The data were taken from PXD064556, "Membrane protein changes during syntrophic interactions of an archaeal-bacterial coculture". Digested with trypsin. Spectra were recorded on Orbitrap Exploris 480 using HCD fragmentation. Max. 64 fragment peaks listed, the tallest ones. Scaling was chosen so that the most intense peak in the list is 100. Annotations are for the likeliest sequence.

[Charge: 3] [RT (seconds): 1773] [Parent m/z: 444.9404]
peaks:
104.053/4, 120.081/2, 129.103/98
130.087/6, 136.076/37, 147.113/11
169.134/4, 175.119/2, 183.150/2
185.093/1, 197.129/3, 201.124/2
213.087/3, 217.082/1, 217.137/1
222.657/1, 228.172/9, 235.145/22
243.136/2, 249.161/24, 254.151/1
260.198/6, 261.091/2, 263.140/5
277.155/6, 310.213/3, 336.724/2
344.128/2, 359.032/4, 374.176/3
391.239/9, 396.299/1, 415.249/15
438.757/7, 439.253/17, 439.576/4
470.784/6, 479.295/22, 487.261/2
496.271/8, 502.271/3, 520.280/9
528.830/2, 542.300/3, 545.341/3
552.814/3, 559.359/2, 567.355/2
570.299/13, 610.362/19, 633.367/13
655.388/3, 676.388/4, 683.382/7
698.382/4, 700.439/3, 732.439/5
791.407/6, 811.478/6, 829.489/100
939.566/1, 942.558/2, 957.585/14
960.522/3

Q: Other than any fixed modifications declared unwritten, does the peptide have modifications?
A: No, none.

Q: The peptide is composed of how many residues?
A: The peptide has 11 residues.

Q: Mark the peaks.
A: y_1 +K 147.11 | y_2 +I 260.20 | y_3 +M 391.24 | y_4 +E 520.28 | y_5 +L 633.37 | y_6 +V 732.44 | y_7 +P 829.49 | y_7 2+ 415.25 | y_8 +K 957.59 | y_8 2+ 479.30 | y_9 2+ +V 528.83 | y_10 2+ +Y 610.36 | b_2 +IY 277.16 | b_6 700.44 | y_1-H2O 129.10 | y_1-NH3 130.09 | y_4-H2O 502.27 | y_7-H2O 811.48 | y_8-H2O 939.57 | y_8-NH3 2+ 470.78 | a_2 249.16 | internal PV-CO 169.13 | internal PV 197.13 | internal VK 228.17 | internal YV-CO 235.15 | internal LE 243.14 | internal EM 261.09 | internal YV 263.14 | internal PVL 310.21 | internal LEM 374.18 | internal LEMI 487.26 | internal PVLEM 570.30 | internal PVLEMI 683.38 | imm M 104.05 | imm Y 136.08

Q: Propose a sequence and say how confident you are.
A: IYVKPVLEMIK
Estimated confidence: 99%
Other possibilities: none found

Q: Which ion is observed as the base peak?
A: m/z 829.489 is y_7: the last 7 residues (PVLEMIK), charge 1+.

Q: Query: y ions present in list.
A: y1, y2, y3, y4, y5, y6, y7, y8, y9 and y10.

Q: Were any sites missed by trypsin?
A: No missed cleavages.

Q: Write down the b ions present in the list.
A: b2 and b6.